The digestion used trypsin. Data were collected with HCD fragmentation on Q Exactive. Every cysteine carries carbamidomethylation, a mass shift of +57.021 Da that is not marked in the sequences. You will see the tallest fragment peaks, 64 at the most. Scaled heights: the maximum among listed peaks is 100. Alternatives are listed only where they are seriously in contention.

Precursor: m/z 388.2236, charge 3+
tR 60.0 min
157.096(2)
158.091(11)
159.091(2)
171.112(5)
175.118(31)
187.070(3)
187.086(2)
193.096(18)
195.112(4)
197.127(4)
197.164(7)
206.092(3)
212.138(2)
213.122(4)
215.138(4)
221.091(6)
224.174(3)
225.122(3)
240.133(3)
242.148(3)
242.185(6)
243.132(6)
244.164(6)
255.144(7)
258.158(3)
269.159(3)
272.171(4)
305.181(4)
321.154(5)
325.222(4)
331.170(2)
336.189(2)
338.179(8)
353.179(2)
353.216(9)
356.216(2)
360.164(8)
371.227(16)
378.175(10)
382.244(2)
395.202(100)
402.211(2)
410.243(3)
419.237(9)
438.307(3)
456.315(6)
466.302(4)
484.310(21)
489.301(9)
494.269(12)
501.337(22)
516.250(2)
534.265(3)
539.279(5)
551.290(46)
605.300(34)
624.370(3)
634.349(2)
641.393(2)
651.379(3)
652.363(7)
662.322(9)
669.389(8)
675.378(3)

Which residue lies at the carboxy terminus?
R, arginine.

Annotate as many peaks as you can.
175.118: y1 +R, 338.179: y2 +Y, 395.202: y3 +G, 494.269: y4 +V, 551.290: y5 +G, 242.185: b2 +KL, 371.227: b3 +E, 484.310: b4 +L, 669.389: b6 +QG, 158.091: y1-NH3, 321.154: y2-NH3, 378.175: y3-NH3, 534.265: y5-NH3, 662.322: y6-NH3, 224.174: b2-H2O, 353.216: b3-H2O, 466.302: b4-H2O, 651.379: b6-H2O, 652.363: b6-NH3, 456.315: a4, 641.393: a6, 157.096: int. GV, 193.096: int. GY-CO, 215.138: int. LE-CO, 221.091: int. GY, 225.122: int. LE-H2O, 242.148: int. LQ, 243.132: int. LE, 356.216: int. LEL

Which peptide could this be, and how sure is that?
KLELQGVGYR (confident, 99%)